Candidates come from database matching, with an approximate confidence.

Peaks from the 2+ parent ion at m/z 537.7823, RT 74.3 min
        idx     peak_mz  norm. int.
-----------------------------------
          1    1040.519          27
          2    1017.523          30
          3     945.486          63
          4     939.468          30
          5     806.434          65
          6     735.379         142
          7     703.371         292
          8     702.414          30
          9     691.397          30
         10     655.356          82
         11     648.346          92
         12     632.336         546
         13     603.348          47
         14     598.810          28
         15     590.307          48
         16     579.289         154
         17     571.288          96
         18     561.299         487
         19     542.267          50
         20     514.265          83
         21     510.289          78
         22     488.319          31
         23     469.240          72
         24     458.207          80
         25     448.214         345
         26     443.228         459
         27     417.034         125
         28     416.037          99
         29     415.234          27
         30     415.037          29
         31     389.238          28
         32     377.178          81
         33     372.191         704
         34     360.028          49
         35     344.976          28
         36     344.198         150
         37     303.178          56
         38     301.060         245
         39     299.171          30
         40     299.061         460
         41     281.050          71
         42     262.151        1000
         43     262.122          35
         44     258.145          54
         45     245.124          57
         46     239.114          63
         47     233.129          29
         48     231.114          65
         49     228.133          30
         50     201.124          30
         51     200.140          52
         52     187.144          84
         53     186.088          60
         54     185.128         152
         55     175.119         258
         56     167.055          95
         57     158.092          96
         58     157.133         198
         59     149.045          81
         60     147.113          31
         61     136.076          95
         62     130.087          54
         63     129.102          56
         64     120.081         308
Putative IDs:
1) [Gln->pyro-Glu]-QFLAALADSR [firm]
Mods: cyclisation to pyroglutamate on the N-terminus; Theoretical neutral mass: 1073.5506 Da; Precursor error: -0.5 ppm; Bond coverage: 7 of 9; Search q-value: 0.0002; Source protein: Probable replication restart protein PriA (priA, P9WMQ9); Order not shown by the fragments: Q1-L3
Fragment ions: 120.081 is imm F | 157.133 is int. LA-CO | 158.092 is y1-NH3 | 175.119 is y1 | 185.128 is int. LA | 231.114 is a2 | 245.124 is y2-NH3 | 262.151 is y2 | 344.198 is a3 | 372.191 is b3 | 377.178 is y3 | 415.234 is a4 | 443.228 is b4 | 448.214 is y4 | 514.265 is b5 | 561.299 is y5 | 632.336 is y6 | 703.371 is y7

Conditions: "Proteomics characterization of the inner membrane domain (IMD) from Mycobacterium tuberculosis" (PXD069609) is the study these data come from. Species sampled: Mycobacterium tuberculosis TBR27. Conditions of this sample: material: inner membrane domain fraction; medium: Middlebrook 7H9 with OADC. Cleaved with trypsin. MS instrument: Q Exactive.